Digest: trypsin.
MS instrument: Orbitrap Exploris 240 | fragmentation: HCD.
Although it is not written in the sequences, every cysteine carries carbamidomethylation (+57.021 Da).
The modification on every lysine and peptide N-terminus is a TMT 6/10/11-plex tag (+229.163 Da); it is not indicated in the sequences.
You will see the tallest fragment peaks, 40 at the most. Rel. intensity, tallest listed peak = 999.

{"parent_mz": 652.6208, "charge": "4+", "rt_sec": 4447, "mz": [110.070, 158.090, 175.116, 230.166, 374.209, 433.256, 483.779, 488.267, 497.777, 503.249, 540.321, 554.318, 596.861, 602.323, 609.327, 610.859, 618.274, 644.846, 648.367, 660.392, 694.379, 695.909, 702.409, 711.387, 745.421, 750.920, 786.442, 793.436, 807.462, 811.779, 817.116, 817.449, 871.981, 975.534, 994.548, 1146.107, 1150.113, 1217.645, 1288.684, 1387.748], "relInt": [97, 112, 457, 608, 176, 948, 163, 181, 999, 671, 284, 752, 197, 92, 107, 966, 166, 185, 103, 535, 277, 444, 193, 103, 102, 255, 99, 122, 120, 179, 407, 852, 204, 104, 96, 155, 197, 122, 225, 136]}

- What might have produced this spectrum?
  YKDEILVALEKDEQAR (99%)

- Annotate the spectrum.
  158.090: y1-NH3
175.116: y1
230.166: cleaved tag
374.209: y3
433.256: b3^2
488.267: y6^2
497.777: b4^2
503.249: y4
554.318: b5^2
602.323: int KDE
609.327: y8^2
610.859: b6^2
618.274: y5
644.846: y9^2
648.367: precursor-NH3^4
660.392: b7^2
694.379: y10^2
695.909: b8^2
702.409: b12^3
745.421: b13^3
750.920: y11^2
807.462: y12^2
811.779: b15^3
871.981: y13^2
975.534: y6
994.548: b4
1217.645: y8
1288.684: y9
1387.748: y10

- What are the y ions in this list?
  y1, y3, y4, y5, y6, y8, y9, y10, y11, y12 and y13.

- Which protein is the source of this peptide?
  Plexin-A1 (Plxna1, P70206), residues 1860 to 1875.

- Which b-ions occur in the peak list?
  b3, b4, b5, b6, b7, b8, b12, b13 and b15.